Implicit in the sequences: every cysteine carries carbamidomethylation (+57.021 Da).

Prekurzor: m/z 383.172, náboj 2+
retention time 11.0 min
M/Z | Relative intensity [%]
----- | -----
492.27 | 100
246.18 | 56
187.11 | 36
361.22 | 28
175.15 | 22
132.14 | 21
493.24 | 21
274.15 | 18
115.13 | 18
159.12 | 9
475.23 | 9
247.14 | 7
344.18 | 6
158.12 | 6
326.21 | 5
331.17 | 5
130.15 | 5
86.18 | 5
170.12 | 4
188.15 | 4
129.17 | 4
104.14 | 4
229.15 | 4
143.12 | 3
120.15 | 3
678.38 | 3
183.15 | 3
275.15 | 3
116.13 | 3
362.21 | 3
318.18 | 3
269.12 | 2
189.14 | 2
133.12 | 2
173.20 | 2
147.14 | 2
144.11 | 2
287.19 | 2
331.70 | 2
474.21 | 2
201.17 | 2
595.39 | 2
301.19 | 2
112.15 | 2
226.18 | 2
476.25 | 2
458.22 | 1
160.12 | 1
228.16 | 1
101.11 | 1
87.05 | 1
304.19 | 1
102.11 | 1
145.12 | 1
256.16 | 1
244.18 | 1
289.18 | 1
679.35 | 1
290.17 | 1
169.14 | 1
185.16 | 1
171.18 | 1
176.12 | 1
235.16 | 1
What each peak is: 175.15 -> y1 +R | 492.27 -> y4 +DTT | 678.38 -> y6 +AD | 159.12 -> b2 +SA | 274.15 -> b3 +D | 158.12 -> y1-NH3 | 475.23 -> y4-NH3 | 246.18 -> a3 | 361.22 -> a4 | 476.25 -> y4-NH3 M+1 | 493.24 -> y4 M+1 | 679.35 -> y6 M+1
Possible identities:
#1 SADDTTR (high)
Formula: C28H48N10O15; Explained intensity: 58%; Backbone bonds with an ion: 4 of 6; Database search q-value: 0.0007; Source protein: Transcription factor TFIIB cyclin-related (Nmar_1341, A9A2J8); Residues: 177-183; Species: Nitrosopumilus maritimus; Observed mass: 764.329 Da

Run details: Sample from Nitrosopumilus maritimus SCM1. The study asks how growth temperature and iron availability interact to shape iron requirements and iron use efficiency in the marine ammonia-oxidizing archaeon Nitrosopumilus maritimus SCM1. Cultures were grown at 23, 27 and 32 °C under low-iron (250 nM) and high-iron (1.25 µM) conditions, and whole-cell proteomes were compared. Conditions of this sample: strain: SCM1; material: whole cells; medium: trace metal clean medium with 1 mM ammonia. Proteins were cut into peptides with trypsin. What were the spectra measured on? Orbitrap Fusion. Expect fragment mass errors of up to 0.5 m/z.